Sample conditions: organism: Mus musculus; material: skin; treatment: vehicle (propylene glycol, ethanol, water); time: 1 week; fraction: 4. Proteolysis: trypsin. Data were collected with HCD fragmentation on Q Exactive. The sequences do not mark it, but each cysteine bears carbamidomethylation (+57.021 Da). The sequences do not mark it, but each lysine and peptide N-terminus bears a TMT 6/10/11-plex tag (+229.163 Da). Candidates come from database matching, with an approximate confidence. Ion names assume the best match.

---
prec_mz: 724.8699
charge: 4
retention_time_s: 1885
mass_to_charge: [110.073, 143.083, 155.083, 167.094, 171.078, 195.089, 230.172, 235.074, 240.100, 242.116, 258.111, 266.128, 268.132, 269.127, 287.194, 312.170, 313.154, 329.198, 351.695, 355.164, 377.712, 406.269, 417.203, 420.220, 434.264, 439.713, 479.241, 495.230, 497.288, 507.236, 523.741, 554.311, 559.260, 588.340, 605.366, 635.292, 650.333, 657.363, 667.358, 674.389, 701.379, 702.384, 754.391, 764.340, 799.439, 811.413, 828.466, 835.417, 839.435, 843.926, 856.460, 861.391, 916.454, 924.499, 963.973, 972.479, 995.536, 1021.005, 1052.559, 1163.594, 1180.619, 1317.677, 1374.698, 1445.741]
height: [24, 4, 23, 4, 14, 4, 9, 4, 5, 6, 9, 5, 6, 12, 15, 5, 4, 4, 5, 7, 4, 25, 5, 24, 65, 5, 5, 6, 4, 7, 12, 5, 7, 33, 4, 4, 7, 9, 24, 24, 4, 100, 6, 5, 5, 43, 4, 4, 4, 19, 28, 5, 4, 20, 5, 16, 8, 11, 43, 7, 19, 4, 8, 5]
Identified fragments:
329.198  y3 +GPR
497.288  y5 +PA
554.311  y6 +G
667.358  y7 +P(ox)
754.391  y8 +S
811.413  y9 +G
924.499  y10 +I
995.536  y11 +A
1052.559  y12 +G
1180.619  y13 +Q
1317.677  y14 +H
1374.698  y15 +G
1445.741  y16 +A
843.926  y19^2 +P(ox)GA
972.479  y22^2 +P(ox)GS
1021.005  y23^2 +P
287.194  b1 +G
434.264  b2 +F
588.340  b4 +PG
702.384  b5 +N
799.439  b6 +P
856.460  b7 +G
312.170  y3-17
650.333  y7-17
1163.594  y13-17
835.417  y19-17^2
963.973  y22-17^2
839.435  b7-17
406.269  a2
674.389  a5
828.466  a7
143.083  internal AA
155.083  internal PG
167.094  internal GH-28
171.078  internal P(ox)G
195.089  internal GH
240.100  internal P(ox)GS-18
242.116  internal P(ox)GA
258.111  internal P(ox)GS
266.128  internal HQ
268.132  internal GPP(ox)
269.127  internal PGN
313.154  internal P(ox)GAA
355.164  internal PP(ox)GS
507.236  internal P(ox)GAAGH
110.073  Imm-H
230.172  whole tag
Top hit: GFPGNPGPP(ox)GSP(ox)GAAGHQGAIGSP(ox)GPAGPR
Confidence: 70%